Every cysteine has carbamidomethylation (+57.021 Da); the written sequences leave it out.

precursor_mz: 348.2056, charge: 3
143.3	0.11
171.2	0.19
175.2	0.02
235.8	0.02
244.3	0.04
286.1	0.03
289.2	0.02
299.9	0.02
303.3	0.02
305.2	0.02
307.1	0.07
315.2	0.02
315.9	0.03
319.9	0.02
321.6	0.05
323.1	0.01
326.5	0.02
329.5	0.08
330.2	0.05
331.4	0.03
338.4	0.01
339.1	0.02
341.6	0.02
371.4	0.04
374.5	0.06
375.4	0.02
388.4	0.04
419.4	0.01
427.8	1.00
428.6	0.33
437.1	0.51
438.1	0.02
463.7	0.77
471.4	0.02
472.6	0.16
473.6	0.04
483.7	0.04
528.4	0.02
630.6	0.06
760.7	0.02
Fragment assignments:
y2: 303.3
y9²⁺: 437.1
b1: 171.2
b3: 371.4
b7²⁺: 321.6
a1: 143.3
Shortlist:
  (+42.01)-QSLGAAAVKR	40%
  something unlisted	60%

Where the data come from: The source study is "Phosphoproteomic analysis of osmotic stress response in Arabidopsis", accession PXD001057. Species sampled: Arabidopsis thaliana. Seedlings grown in liquid culture 10 d with 14N or 15N nitrogen; mixed 1:1 (treated/control); soluble proteins methanol/chloroform precipitated, trypsin digested, SCX fractionated, TiO2 phosphopeptide enrichment, LC-MS/MS on LTQ Orbitrap. Experimental condition: strain: Columbia-0; genotype: wild type; time: 10 d growth, 5 min treatment; medium: modified Murashige and Skoog liquid medium with 1% sucrose; extract: soluble fraction, phosphopeptides enriched by TiO2; fraction: SCX fraction 8. The instrument used was LTQ Orbitrap. MS2 resolution: low (0.5 m/z tolerance).